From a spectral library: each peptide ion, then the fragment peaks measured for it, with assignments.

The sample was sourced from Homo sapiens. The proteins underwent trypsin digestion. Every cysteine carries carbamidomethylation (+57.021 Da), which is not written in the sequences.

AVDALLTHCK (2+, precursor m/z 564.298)
286.140=11% = b3, 307.141=9% = y2, 309.147=6%, 334.185=7%, 357.173=14% = b4, 371.194=6%, 371.222=8%, 386.711=8%
422.727=7%, 442.260=9%, 444.203=18% = y3, 444.221=6%, 469.266=6%, 470.233=9% = y8-18^2, 470.254=7% = b5, 471.269=9%
479.247=6% = y8^2, 479.746=6% = y8^2 isotope, 480.242=17%, 515.776=6%, 529.781=7%, 545.247=30% = y4, 547.239=6%, 567.355=6%
623.355=6%, 651.336=9%, 651.358=6%, 658.336=100% = y5, 658.354=11%, 659.416=7%, 669.359=6%, 727.393=6%
771.423=56% = y6, 842.458=51% = y7, 939.476=7% = y8-18, 940.477=7% = y8-18 isotope, 957.487=92% = y8, 957.531=8%, 1000.488=7%, 1057.545=6%
Probability correct: 0.99

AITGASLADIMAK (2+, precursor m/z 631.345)
230.112=11% = TGA internal, 343.196=11% = b4, 349.194=21% = y3, 353.183=10%, 395.191=12%, 412.215=13%, 414.228=10% = b5, 460.247=11% = y9^2
463.273=10%, 487.247=10%, 530.283=13% = y11-18^2, 530.786=14% = y11-18^2 isotope, 531.782=18%, 539.272=11%, 539.281=10% = y11^2, 539.288=15%
559.717=10%, 579.795=12%, 616.291=19%, 616.357=9%, 622.342=20% = parent-18^2, 629.340=12%, 639.386=10%, 648.351=18% = y6
649.336=13%, 683.430=13%, 685.393=15% = b8, 731.398=11%, 759.366=10%, 761.424=17% = y7, 762.422=24%, 848.454=100% = y8
849.469=11%, 850.439=10%, 913.445=11%, 919.491=40% = y9, 976.510=51% = y10, 976.527=9%, 1059.554=12% = y11-18, 1077.557=80% = y11
Probability correct: 0.99